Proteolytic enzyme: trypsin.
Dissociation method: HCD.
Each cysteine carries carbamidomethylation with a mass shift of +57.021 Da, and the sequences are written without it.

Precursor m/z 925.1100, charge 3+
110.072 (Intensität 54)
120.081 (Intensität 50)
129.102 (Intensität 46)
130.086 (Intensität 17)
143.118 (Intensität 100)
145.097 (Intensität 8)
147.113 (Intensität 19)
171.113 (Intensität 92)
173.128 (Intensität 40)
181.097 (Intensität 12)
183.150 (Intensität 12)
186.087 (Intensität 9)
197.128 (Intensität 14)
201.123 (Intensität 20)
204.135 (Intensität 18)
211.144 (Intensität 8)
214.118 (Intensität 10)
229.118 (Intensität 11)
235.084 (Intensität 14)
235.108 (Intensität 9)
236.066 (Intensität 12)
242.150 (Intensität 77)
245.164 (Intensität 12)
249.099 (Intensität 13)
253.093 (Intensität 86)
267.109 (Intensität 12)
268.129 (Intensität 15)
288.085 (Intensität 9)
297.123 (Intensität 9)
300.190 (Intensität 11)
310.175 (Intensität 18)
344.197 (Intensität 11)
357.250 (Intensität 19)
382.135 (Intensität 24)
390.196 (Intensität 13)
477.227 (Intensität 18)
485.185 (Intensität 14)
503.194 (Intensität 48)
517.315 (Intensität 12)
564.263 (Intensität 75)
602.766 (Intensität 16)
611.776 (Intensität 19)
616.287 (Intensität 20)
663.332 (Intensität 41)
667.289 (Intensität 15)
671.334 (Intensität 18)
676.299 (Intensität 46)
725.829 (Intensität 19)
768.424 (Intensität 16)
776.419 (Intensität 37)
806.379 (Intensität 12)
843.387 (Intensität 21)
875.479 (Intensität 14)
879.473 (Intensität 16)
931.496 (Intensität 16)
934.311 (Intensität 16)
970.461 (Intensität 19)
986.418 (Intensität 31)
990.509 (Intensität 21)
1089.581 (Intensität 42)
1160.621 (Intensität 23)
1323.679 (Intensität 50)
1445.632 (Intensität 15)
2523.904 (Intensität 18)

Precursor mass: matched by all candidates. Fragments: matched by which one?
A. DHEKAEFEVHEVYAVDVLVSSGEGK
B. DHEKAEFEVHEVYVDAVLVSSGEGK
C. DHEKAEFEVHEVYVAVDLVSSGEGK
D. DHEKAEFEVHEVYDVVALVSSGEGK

Select A (DHEKAEFEVHEVYAVDVLVSSGEGK). Compare the matched b and y ions: 18 for A, 16 for B, 16 for C and 15 for D.

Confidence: 99%
Matched peaks: immonium H = 110.072 | immonium F = 120.081 | y1-H2O = 129.102 | y1-NH3 = 130.086 | int. AV-CO = 143.118 | y1 = 147.113 | int. AV = 171.113 | int. EV-CO = 201.123 | y2 = 204.135 | int. EV = 229.118 | b2-H2O = 235.084 | int. YA = 235.108 | int. HE-H2O = 249.099 | b2 = 253.093 | int. HE = 267.109 | int. LVS = 300.190 | b3 = 382.135 | y4 = 390.196 | y5 = 477.227 | y6 = 564.263 | b10-H2O^2 = 602.766 | b10^2 = 611.776 | y7 = 663.332 | b11-H2O^2 = 667.289 | b11^2 = 676.299 | b12^2 = 725.829 | y8 = 776.419 | y9 = 875.479 | b8 = 986.418 | y10 = 990.509 | y11 = 1089.581 | y12 = 1160.621 | y13 = 1323.679